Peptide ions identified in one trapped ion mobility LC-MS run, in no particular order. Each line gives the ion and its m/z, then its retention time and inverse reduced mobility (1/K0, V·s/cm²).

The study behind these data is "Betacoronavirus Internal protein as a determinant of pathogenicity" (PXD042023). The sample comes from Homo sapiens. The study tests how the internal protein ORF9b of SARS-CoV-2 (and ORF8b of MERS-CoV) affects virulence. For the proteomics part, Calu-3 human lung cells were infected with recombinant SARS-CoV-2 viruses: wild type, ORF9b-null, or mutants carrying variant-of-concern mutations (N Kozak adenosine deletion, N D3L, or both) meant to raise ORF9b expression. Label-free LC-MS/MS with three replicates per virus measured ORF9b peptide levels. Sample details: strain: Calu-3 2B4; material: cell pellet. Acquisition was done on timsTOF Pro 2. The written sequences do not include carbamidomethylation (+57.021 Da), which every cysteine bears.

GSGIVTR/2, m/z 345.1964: 13.7 min, 1/K0 0.717
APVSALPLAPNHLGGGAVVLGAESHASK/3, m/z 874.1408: 39.1 min, 1/K0 1.144
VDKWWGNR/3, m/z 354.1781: 19.7 min, 1/K0 0.717
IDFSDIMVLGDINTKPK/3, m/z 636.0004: 49.0 min, 1/K0 0.930
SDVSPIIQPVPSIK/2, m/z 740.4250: 39.4 min, 1/K0 1.018
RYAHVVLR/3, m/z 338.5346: 10.9 min, 1/K0 0.730
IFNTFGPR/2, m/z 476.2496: 29.6 min, 1/K0 0.807
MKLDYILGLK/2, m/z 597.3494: 41.1 min, 1/K0 0.934
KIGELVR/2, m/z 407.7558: 13.6 min, 1/K0 0.772
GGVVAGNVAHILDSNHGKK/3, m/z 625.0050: 23.3 min, 1/K0 0.883
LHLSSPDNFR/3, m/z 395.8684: 24.0 min, 1/K0 0.720
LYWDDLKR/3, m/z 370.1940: 29.9 min, 1/K0 0.717
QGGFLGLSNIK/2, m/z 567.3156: 38.6 min, 1/K0 0.898
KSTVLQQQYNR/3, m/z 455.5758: 12.4 min, 1/K0 0.756
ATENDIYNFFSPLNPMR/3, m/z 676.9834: 51.9 min, 1/K0 0.873
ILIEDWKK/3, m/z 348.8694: 27.8 min, 1/K0 0.725
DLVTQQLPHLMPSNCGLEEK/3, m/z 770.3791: 42.7 min, 1/K0 0.925
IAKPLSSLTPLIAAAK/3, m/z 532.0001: 41.1 min, 1/K0 0.880
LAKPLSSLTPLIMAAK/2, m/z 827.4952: 43.7 min, 1/K0 1.119
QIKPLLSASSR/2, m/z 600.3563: 19.6 min, 1/K0 0.930
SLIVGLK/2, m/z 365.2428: 30.5 min, 1/K0 0.732
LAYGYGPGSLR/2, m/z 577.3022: 29.4 min, 1/K0 0.891
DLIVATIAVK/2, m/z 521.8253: 41.6 min, 1/K0 0.885
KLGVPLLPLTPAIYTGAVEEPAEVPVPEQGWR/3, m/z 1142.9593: 52.7 min, 1/K0 1.071
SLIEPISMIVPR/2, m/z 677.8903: 48.4 min, 1/K0 0.971
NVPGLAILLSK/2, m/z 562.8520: 46.1 min, 1/K0 0.873
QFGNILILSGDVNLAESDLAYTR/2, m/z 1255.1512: 53.0 min, 1/K0 1.331
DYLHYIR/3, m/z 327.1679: 28.0 min, 1/K0 0.711
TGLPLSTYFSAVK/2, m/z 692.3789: 45.6 min, 1/K0 0.976
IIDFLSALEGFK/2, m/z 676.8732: 55.2 min, 1/K0 0.977
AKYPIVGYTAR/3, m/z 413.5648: 23.3 min, 1/K0 0.772
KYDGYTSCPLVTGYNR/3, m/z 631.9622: 28.3 min, 1/K0 0.863
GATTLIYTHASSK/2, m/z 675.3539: 18.3 min, 1/K0 0.976
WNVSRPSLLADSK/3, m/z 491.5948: 31.7 min, 1/K0 0.772
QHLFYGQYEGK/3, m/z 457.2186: 21.5 min, 1/K0 0.737
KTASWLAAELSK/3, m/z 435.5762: 31.3 min, 1/K0 0.754
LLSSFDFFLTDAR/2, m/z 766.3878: 52.2 min, 1/K0 1.029
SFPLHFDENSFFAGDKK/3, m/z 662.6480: 41.4 min, 1/K0 0.905
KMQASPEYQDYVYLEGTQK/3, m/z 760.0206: 33.9 min, 1/K0 0.998
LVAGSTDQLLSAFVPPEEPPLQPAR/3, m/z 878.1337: 51.5 min, 1/K0 0.998
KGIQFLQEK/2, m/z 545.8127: 22.1 min, 1/K0 0.866
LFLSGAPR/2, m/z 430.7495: 25.8 min, 1/K0 0.791
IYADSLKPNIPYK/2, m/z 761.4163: 32.4 min, 1/K0 1.038
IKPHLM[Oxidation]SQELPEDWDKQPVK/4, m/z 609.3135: 27.7 min, 1/K0 0.875
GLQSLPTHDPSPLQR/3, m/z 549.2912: 27.8 min, 1/K0 0.785
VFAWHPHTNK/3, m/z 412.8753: 15.1 min, 1/K0 0.749
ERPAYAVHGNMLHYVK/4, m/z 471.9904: 22.5 min, 1/K0 0.802
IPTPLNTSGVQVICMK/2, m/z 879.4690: 42.5 min, 1/K0 1.111
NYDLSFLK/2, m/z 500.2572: 39.8 min, 1/K0 0.847
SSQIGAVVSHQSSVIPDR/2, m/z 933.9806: 28.9 min, 1/K0 1.201
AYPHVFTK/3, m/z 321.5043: 17.9 min, 1/K0 0.709
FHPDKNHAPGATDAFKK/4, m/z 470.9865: 13.0 min, 1/K0 0.768
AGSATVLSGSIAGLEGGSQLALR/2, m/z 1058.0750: 45.6 min, 1/K0 1.194
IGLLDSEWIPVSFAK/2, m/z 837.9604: 53.4 min, 1/K0 1.074
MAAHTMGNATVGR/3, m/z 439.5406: 13.0 min, 1/K0 0.794
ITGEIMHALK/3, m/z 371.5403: 25.5 min, 1/K0 0.725
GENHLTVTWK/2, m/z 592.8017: 22.1 min, 1/K0 0.891
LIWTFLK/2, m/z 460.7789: 46.0 min, 1/K0 0.809
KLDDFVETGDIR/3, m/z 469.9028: 32.3 min, 1/K0 0.770